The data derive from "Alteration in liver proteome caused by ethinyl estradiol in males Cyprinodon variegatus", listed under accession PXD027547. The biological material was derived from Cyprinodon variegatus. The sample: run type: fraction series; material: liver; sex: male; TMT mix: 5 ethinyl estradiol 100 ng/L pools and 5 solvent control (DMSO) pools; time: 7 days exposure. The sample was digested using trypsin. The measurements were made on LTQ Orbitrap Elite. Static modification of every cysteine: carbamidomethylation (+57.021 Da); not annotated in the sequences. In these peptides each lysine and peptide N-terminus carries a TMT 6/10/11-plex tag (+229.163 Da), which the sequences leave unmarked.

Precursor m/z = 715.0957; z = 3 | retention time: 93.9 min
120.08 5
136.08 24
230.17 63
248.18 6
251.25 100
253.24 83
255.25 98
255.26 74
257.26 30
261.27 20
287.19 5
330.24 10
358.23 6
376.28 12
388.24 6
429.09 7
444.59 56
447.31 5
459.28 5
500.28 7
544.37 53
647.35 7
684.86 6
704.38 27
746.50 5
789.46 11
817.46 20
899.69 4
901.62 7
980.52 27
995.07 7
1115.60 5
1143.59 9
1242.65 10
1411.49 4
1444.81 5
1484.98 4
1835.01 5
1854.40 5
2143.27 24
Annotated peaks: {"y1": 376.28, "y2": 447.31, "y3": 544.37, "y4": 901.62, "b1": 287.19, "b2": 358.23, "b3": 459.28, "b5": 647.35, "b6": 704.38, "b7": 817.46, "b8": 980.52, "b9": 1143.59, "b10": 1242.65, "a2": 330.24, "a7": 789.46, "a9": 1115.60, "parent": 2143.27, "imm. Y": 136.08, "tag ion": 230.17}
Top candidate: GATTSGLYYVKPAK (confidence 99%)
Mods: only the fixed ones; Molecular formula: C91[13C]12H166N19[15N]3O26; Mass error: -0.2 ppm; Share of listed intensity explained: 38%; Bond coverage: 12 of 13; Order not fixed by the main ion series: T4-S5